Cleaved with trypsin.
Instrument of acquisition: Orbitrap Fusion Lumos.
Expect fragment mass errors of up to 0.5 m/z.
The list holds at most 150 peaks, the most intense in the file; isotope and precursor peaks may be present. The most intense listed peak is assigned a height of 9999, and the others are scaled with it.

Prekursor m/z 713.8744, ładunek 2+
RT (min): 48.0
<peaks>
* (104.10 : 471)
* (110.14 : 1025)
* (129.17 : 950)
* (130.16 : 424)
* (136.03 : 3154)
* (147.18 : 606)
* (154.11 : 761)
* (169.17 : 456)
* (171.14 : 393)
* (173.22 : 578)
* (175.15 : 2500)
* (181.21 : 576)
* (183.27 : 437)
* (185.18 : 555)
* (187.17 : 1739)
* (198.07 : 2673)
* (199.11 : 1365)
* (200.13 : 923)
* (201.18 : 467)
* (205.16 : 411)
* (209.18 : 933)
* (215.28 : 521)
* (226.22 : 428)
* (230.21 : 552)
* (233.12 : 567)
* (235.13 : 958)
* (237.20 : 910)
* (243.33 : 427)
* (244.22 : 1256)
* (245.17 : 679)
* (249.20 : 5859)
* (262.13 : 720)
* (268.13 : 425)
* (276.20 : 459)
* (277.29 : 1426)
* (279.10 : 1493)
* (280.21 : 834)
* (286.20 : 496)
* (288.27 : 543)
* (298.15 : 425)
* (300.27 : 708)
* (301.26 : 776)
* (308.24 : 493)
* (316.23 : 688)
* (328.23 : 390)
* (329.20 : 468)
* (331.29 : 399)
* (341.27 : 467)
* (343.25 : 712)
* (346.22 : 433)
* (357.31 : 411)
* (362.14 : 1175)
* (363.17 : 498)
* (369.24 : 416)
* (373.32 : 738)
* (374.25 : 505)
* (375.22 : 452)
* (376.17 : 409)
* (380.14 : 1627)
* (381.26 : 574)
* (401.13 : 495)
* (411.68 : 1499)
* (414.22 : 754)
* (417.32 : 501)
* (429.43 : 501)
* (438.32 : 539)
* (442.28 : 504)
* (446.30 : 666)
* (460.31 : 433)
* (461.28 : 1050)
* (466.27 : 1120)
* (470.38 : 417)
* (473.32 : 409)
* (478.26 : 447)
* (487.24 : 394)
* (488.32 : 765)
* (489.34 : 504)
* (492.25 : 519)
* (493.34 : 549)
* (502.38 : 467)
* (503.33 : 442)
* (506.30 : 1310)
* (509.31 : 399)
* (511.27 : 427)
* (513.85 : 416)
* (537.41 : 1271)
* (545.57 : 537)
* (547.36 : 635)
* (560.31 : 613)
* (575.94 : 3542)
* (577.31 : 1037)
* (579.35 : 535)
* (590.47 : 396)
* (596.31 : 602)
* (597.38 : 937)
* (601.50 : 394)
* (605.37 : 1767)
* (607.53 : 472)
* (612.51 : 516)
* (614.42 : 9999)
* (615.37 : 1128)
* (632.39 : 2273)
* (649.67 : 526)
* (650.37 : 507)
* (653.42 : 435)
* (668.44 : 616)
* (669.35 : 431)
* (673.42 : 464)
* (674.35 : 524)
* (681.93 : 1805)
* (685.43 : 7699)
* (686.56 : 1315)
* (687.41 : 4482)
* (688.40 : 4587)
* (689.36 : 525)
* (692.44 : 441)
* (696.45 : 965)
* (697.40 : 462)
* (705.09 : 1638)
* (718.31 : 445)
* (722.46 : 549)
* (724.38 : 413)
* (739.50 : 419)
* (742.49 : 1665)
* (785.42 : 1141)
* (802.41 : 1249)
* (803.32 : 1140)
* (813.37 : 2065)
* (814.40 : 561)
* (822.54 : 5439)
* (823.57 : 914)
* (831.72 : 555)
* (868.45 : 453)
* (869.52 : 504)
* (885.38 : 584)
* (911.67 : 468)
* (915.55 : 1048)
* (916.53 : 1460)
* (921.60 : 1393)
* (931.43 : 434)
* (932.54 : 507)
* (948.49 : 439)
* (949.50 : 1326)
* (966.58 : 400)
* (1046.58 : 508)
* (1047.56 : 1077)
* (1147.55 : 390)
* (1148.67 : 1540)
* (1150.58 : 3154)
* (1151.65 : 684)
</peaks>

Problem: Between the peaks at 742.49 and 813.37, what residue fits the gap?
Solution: Observed difference: 70.88. Matching residue: alanine (A). Residue mass: 71.04.

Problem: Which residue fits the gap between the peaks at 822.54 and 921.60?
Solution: Delta = 99.06; match: valine (V) (residue mass 99.07).

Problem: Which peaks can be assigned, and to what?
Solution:
110.14,immonium H
175.15,y1
249.20,a2
277.29,b2
288.27,y2
316.23,b3-H2O
373.32,b4-H2O
446.30,y4
461.28,y9++
478.26,a5
488.32,b5-H2O
506.30,b5
575.94,y12++
577.31,a6
597.38,y6-NH3
605.37,b6
614.42,y6
615.37,y6 iso1
632.39,y13++
668.44,y7-NH3
685.43,y7
686.56,y7 iso1
705.09,p-H2O++
724.38,b7-H2O
742.49,b7
785.42,a8
813.37,b8
814.40,b8 iso1
822.54,y8
823.57,y8 iso1
921.60,y9
1150.58,y12
1151.65,y12 iso1

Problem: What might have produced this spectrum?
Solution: YLGGDVHAPAGTLR, probability 0.99

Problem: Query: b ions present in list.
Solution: b2, b5, b6, b7 and b8.

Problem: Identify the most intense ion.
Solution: m/z 614.42 is identified as y6, representing the last 6 residues (PAGTLR), charge 1+.